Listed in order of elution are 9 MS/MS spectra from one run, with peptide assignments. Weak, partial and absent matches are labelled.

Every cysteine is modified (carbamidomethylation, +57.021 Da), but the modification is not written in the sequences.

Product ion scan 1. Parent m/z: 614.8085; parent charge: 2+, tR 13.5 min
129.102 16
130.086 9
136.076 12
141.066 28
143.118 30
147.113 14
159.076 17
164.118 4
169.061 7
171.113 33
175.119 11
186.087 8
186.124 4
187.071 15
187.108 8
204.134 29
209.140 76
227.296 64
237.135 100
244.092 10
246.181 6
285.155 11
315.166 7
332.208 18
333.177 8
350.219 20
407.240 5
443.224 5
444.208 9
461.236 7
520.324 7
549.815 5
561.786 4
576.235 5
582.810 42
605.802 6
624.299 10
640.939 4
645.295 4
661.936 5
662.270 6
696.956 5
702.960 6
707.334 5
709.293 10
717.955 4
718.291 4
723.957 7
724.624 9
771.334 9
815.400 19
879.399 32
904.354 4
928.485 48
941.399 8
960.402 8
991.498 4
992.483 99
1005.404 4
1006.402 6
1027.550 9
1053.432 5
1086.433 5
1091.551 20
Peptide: HVIGLQ[Deamidated]M[Oxidation]GSNR (uncertain); or HVIGLQM[Oxidation]GSN[Deamidated]R (uncertain)
Protein's organism: Homo sapiens
Fragment annotation (first sequence):
y1: 175.119
a2: 209.140
b2: 237.135
b3-H2O: 332.208
b3: 350.219
b4: 407.240
b5: 520.324
precursor-CH4SO²⁺: 582.810
precursor-H2O²⁺: 605.802
y6-CH4SO: 645.295
y6: 709.293
y8-CH4SO: 815.400
y8: 879.399
y9-CH4SO: 928.485
y9: 992.483
y10-CH4SO: 1027.550
y10: 1091.551

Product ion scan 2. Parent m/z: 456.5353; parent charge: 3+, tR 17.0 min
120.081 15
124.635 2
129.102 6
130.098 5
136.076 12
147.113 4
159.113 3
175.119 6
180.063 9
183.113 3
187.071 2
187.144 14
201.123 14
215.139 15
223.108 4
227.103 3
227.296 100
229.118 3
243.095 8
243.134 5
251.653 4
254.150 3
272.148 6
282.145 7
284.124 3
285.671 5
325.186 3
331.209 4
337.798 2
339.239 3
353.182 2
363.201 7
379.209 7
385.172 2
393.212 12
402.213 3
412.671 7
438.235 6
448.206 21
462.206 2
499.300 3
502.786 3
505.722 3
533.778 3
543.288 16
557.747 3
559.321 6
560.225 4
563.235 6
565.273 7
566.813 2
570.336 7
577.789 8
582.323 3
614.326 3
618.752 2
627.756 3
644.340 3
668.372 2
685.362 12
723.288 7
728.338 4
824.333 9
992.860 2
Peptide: no peptide assigned

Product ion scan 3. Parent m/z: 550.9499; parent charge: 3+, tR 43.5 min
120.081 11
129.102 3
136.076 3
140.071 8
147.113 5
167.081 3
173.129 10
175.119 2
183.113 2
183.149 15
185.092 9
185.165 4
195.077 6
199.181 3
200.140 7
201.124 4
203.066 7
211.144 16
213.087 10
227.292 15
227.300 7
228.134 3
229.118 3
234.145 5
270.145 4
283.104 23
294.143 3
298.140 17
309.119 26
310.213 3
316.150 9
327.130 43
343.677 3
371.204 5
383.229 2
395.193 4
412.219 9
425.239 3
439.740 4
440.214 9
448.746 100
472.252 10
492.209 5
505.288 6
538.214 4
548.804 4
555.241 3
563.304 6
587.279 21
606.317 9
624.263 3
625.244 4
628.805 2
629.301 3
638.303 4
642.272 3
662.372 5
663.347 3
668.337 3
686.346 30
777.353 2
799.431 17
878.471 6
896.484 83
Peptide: E[Dehydrated]TNLDSLPLVDTHSK (uncertain); or ET[Dehydrated]NLDSLPLVDTHSK (uncertain)
Protein's organism: Homo sapiens
Fragment annotation (first sequence):
y1-H2O: 129.102
y1: 147.113
internal-SL-CO: 173.129
internal-SL-H2O: 183.113
internal-LP-CO: 183.149
a2: 185.092
b2-H2O: 195.077
internal-NL-CO: 200.140
internal-SL: 201.124
internal-DS: 203.066
internal-LP: 211.144
b2: 213.087
internal-NL: 228.134
internal-LD: 229.118
y2: 234.145
y5²⁺: 294.143
internal-LDS-H2O: 298.140
b3-H2O: 309.119
internal-PLV: 310.213
internal-LDS: 316.150
b3: 327.130
y6²⁺: 343.677
y3: 371.204
a4: 412.219
internal-PLVD: 425.239
y8-H2O²⁺: 439.740
b4: 440.214
y8²⁺: 448.746
y4: 472.252
y9²⁺: 505.288
b5-NH3: 538.214
y10²⁺: 548.804
b5: 555.241
y5: 587.279
y11²⁺: 606.317
b6-H2O: 624.263
b6-NH3: 625.244
b6: 642.272
internal-PLVDTH: 663.347
y6-H2O: 668.337
y6: 686.346
y7: 799.431
y8-H2O: 878.471
y8: 896.484

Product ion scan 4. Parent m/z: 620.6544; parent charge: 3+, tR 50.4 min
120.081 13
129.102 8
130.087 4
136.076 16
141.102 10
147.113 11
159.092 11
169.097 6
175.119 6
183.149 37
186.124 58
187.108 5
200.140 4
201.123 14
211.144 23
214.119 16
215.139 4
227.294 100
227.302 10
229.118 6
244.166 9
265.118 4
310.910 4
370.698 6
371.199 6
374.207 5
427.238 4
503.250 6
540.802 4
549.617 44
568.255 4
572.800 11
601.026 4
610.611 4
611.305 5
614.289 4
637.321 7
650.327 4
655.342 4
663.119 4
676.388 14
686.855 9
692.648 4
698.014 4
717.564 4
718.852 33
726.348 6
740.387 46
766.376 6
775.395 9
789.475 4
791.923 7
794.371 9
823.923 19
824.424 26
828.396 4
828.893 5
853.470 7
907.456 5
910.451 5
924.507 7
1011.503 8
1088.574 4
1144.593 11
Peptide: NVPIYEGYALPHAIM[Oxidation]R (probable); or NVPIYEGYALP[Oxidation]HAIMR (outside chance)
Share of listed intensity explained: 50%
Fragment annotation (first sequence):
imm Y: 136.076
y1: 175.119
a2: 186.124
b2: 214.119
y6²⁺: 370.698
internal-PIY: 374.207
y7²⁺: 427.238
internal-PIYE: 503.250
y10-CH4SO²⁺: 540.802
y14³⁺: 549.617
y10²⁺: 572.800
y11²⁺: 637.321
y6-CH4SO: 676.388
y12-CH4SO²⁺: 686.855
y12²⁺: 718.852
y6: 740.387
y13²⁺: 775.395
y7-CH4SO: 789.475
y14-CH4SO²⁺: 791.923
y14²⁺: 823.923
y14²⁺+i: 824.424
y7: 853.470
y8: 924.507
y10: 1144.593

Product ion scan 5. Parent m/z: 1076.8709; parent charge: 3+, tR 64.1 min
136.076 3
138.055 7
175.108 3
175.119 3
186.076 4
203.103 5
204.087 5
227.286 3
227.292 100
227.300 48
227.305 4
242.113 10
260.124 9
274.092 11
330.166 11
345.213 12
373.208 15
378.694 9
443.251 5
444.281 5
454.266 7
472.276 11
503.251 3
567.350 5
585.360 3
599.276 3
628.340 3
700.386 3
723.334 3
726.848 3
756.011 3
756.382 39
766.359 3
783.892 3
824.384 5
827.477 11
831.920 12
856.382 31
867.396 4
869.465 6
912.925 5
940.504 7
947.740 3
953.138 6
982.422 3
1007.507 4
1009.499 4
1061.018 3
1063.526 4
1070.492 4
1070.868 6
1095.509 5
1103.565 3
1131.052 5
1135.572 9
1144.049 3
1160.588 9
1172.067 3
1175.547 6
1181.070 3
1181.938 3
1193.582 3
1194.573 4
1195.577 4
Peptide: TTGIVLDSGDGVTHNVPIYEGYALPHAIM[Dioxidation]R (probable)
Share of listed intensity explained: 42%
Fragment annotation:
imm Y: 136.076
a2: 175.108
y1: 175.119
b2: 203.103
b3-H2O: 242.113
b3: 260.124
y5²⁺: 330.166
a4: 345.213
b4: 373.208
y6²⁺: 378.694
a5: 444.281
b5-H2O: 454.266
b5: 472.276
internal-PIYE: 503.251
b6-H2O: 567.350
b6: 585.360
b7: 700.386
internal-PIYEGY: 723.334
y12²⁺: 726.848
y6: 756.382
b16²⁺: 783.892
y14²⁺: 831.920
y7: 869.465
y8: 940.504
y28³⁺: 1009.499
b21²⁺: 1063.526
precursor-H2O³⁺: 1070.868
y9: 1103.565
y20²⁺: 1135.572
y10: 1160.588
b23-NH3²⁺: 1172.067

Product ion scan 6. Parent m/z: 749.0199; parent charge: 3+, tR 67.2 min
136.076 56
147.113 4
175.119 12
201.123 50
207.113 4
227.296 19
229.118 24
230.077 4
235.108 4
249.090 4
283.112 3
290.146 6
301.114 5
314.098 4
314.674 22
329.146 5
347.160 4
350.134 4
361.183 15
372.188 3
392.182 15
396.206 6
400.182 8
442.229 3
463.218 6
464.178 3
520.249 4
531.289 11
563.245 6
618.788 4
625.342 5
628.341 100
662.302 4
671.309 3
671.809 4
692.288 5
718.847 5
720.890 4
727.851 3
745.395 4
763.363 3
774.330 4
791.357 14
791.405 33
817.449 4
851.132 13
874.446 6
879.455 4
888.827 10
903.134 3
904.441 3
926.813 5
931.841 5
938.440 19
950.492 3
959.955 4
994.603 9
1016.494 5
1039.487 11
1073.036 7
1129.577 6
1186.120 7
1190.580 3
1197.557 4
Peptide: DLYAN[Deamidated]NVLSGGTTM[Oxidation]YPGIADR (favoured); or DLYANN[Deamidated]VLSGGTTM[Oxidation]YPGIADR (outside chance)
Fragment annotation (first sequence):
imm Y: 136.076
y1: 175.119
a2: 201.123
internal-YA-CO: 207.113
b2: 229.118
internal-N[Deamidated]N: 230.077
internal-YA: 235.108
internal-TM[Oxidation]: 249.090
y2: 290.146
internal-AN[Deamidated]N: 301.114
y6²⁺: 314.674
internal-N[Deamidated]NV: 329.146
internal-YAN[Deamidated]: 350.134
y3: 361.183
b3: 392.182
y7²⁺: 396.206
internal-AN[Deamidated]NV: 400.182
internal-N[Deamidated]NVL: 442.229
b4: 463.218
internal-YAN[Deamidated]N: 464.178
y9²⁺: 520.249
y5: 531.289
y12-H2O²⁺: 618.788
y6: 628.341
y13-H2O²⁺: 662.302
y13²⁺: 671.309
y13²⁺+i: 671.809
b6: 692.288
y14-H2O²⁺: 718.847
y14²⁺: 727.851
a7: 763.363
b7-NH3: 774.330
b7: 791.357
y7: 791.405
y8-CH4SO: 874.446
b8: 904.441
y8: 938.440
y9: 1039.487
y12-CH4SO: 1190.580
y11: 1197.557

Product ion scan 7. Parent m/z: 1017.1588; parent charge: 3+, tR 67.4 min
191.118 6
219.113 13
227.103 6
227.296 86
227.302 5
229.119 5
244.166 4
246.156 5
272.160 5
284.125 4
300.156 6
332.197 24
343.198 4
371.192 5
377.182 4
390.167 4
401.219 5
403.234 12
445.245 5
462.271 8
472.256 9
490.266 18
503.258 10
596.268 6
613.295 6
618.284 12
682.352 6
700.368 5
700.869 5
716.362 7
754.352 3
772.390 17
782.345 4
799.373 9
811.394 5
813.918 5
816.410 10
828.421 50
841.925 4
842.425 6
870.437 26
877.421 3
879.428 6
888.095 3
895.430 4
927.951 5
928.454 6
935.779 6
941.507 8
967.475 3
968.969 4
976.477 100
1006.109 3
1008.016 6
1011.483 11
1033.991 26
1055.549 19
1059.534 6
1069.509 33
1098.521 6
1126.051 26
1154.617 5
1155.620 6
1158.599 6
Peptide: IDAAQNWLADPN[Deamidated]GGPEGEEQIRGALAEAR (probable)
Share of listed intensity explained: 44% | Protein's organism: Homo sapiens
Fragment annotation:
internal-PE: 227.103
b2: 229.119
y2: 246.156
a3: 272.160
internal-ADP: 284.125
b3: 300.156
a4: 343.198
b4: 371.192
b6-NH3: 596.268
b6: 613.295
y13²⁺: 700.368
y13²⁺+i: 700.869
b7-NH3: 782.345
b7: 799.373
y16²⁺: 841.925
y16²⁺+i: 842.425
y17²⁺: 870.437
b8-NH3: 895.430
y18²⁺: 927.951
y18²⁺+i: 928.454
y19-H2O²⁺: 967.475
y19²⁺: 976.477
precursor-NH3³⁺: 1011.483
y20²⁺: 1033.991
y21²⁺: 1069.509
b10: 1098.521
y22²⁺: 1126.051

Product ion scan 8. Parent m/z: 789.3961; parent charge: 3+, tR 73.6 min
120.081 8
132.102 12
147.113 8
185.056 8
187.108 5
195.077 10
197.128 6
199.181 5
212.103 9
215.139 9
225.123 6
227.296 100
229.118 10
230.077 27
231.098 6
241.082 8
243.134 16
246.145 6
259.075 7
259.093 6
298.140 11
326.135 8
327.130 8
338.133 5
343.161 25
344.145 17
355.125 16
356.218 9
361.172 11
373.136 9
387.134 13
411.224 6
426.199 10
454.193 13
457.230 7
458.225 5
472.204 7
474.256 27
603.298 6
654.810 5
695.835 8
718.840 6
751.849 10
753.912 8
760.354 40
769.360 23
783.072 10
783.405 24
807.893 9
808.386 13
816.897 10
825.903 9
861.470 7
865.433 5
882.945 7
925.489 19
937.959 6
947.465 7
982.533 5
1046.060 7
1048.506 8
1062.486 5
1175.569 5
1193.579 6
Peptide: EENVEIHQTLDQTLLELN[Deamidated]NL (favoured); or EENVEIHQTLDQTLLELNN[Deamidated]L (outside chance)
Fragment annotation (first sequence):
y1: 132.102
internal-TL-H2O: 197.128
internal-TL: 215.139
internal-EI-H2O: 225.123
y2-NH3: 229.118
internal-N[Deamidated]N: 230.077
a2: 231.098
b2-H2O: 241.082
internal-EI: 243.134
y2: 246.145
b2: 259.093
y3-H2O: 343.161
y3-NH3: 344.145
b3-H2O: 355.125
internal-LLE: 356.218
y3: 361.172
b3: 373.136
b7²⁺: 426.199
b4-H2O: 454.193
y4-NH3: 457.230
internal-QTLD: 458.225
b4: 472.204
y4: 474.256
y5: 603.298
b11²⁺: 654.810
b12²⁺: 718.840
b13-H2O²⁺: 760.354
b13²⁺: 769.360
b14-H2O²⁺: 816.897
b14²⁺: 825.903
b16-H2O²⁺: 937.959
b9-H2O: 1062.486
b10-H2O: 1175.569
b10: 1193.579

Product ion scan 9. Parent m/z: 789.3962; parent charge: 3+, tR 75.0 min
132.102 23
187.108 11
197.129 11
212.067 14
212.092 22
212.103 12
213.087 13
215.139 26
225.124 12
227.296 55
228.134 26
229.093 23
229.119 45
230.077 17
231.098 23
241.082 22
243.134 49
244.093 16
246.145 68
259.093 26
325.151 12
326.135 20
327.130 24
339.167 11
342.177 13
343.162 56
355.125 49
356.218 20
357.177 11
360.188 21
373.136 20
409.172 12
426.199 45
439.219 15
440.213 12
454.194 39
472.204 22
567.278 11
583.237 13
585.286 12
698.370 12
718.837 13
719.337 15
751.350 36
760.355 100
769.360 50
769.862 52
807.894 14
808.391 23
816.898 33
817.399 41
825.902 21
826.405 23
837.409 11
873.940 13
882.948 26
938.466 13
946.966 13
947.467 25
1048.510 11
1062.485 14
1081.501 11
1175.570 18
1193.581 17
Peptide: EENVEIHQTLDQTLLELN[Deamidated]NL (uncertain); or EENVEIHQTLDQTLLELNNL at M+1 (outside chance)
Fragment annotation (first sequence):
y1: 132.102
internal-TL-H2O: 197.129
internal-TL: 215.139
internal-EI-H2O: 225.124
y2-H2O: 228.134
y2-NH3: 229.119
internal-N[Deamidated]N: 230.077
a2: 231.098
b2-H2O: 241.082
internal-EI: 243.134
internal-EN: 244.093
y2: 246.145
b2: 259.093
y3-H2O: 343.162
b3-H2O: 355.125
internal-LLE: 356.218
internal-LDQ: 357.177
b3: 373.136
b7²⁺: 426.199
b4-H2O: 454.194
b4: 472.204
b5-H2O: 583.237
y5-H2O: 585.286
y6-H2O: 698.370
b12²⁺: 718.837
b12²⁺+i: 719.337
b13-H2O²⁺: 760.355
b13²⁺: 769.360
b13²⁺+i: 769.862
b14-H2O²⁺: 816.898
b14-H2O²⁺+i: 817.399
b14²⁺: 825.902
b14²⁺+i: 826.405
b15-NH3²⁺: 873.940
b16²⁺: 946.966
b16²⁺+i: 947.467
b9-H2O: 1062.485
b10-H2O: 1175.570
b10: 1193.581

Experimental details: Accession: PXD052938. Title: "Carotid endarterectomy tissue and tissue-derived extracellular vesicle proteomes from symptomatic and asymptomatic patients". Taxon: Homo sapiens. The proteins were cleaved with trypsin. The fragmentation method was HCD, and the measurements were made on Orbitrap Exploris 480.